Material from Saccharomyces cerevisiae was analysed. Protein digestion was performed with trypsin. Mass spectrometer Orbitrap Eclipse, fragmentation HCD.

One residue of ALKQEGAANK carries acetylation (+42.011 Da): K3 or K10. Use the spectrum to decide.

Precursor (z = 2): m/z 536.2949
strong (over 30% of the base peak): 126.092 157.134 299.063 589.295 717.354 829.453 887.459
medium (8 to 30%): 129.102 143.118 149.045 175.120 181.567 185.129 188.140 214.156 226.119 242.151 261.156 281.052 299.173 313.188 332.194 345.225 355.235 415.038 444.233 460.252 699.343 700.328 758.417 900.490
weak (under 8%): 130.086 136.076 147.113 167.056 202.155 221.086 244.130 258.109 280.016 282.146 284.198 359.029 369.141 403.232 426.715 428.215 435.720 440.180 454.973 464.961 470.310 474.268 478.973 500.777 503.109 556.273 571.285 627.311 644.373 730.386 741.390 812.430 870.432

Take y5 at 460.252, y6 at 589.295 and y7 at 717.354: this evidence fits K3 and not K10. Modification site K3, peptide ALK[+42.0106]QEGAANK.

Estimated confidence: 99%
Fragment assignments: 147.113 = y1 | 261.156 = y2 | 332.194 = y3 | 403.232 = y4 | 460.252 = y5 | 589.295 = y6 | 717.354 = y7 | 887.459 = y8 | 444.233 = y8^2+ | 500.777 = y9^2+ | 185.129 = b2 | 355.235 = b3 | 129.102 = y1-H2O | 130.086 = y1-NH3 | 244.130 = y2-NH3 | 571.285 = y6-H2O | 699.343 = y7-H2O | 700.328 = y7-NH3 | 870.432 = y8-NH3 | 435.720 = y8-NH3^2+ | 157.134 = a2 | 258.109 = internal EGA | 428.215 = internal K[+42.0106]QE | 126.092 = Imm-K(ac)-NH3 | 143.118 = Imm-K(ac)